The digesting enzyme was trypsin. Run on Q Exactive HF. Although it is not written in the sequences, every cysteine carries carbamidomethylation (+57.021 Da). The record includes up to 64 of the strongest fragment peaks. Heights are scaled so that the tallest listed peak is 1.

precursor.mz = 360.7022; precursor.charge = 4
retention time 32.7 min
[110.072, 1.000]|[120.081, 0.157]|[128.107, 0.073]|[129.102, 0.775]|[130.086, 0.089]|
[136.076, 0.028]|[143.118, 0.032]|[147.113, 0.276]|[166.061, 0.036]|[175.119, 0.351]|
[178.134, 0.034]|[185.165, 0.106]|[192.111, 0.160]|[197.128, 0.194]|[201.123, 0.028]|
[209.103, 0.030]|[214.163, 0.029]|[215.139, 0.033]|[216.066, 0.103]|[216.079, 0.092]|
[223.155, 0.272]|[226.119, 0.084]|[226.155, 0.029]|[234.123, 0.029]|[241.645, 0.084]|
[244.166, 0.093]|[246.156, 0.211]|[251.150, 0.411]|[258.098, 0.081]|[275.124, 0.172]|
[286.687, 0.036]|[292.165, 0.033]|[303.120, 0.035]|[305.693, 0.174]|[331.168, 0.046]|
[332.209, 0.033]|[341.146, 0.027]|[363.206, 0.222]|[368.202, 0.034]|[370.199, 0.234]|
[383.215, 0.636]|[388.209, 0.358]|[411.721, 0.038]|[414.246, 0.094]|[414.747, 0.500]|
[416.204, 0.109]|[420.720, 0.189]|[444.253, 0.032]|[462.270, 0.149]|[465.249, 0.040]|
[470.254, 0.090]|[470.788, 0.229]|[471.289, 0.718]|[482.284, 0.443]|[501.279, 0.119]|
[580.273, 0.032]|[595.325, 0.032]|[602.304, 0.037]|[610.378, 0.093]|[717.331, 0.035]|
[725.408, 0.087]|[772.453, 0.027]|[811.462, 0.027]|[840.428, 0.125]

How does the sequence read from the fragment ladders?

Precursor (4+) at m/z 360.7022: neutral mass 1438.780 Da.

y-ion ladder, read starting at the C-terminus, from H2O plus a proton (19.018):
y1 175.119: +156.101 = R
y2 246.156: +71.037 = A
y3 383.215: +137.059 = H
y4 482.284: +99.069 = V
y5 610.378: +128.094 = K
y6 725.408: +115.030 = D
y7 840.428: +115.020 = D
Step from the last y ion to MH+: 599.36 = a stretch that the mass alone does not identify

b ladder from the N-terminus, baseline proton = 1.007:
b2 251.150: +250.143 = a gap (could be H + L/I, in either order)
b3 388.209: +137.059 = H

Between the cleavages of b 388.209 and y 840.428, by the precursor mass: 212.16 = a gap (could be L/I + V, in either order)

From these steps alone: <gap 250.143>H<gap 212.16>DDKVHAR.

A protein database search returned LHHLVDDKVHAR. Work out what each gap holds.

The gap of 250.143 is LH, calculated 250.143.
The gap of 212.16 is LV, calculated 212.152.
Calculated mass 1438.779 Da; observed 1438.780 Da.

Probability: 99%
Ion assignments: 110.072 = immonium H | 175.119 = y1 | 192.111 = y3^2+ | 209.103 = int HA | 223.155 = a2 | 241.645 = y4^2+ | 246.156 = y2 | 251.150 = b2 | 275.124 = int HH | 305.693 = y5^2+ | 363.206 = y6^2+ | 370.199 = b3-18 | 383.215 = y3 | 388.209 = b3 | 420.720 = y7^2+ | 465.249 = int HLVD | 470.254 = y8^2+ | 482.284 = y4 | 595.325 = y10^2+ | 610.378 = y5 | 725.408 = y6 | 840.428 = y7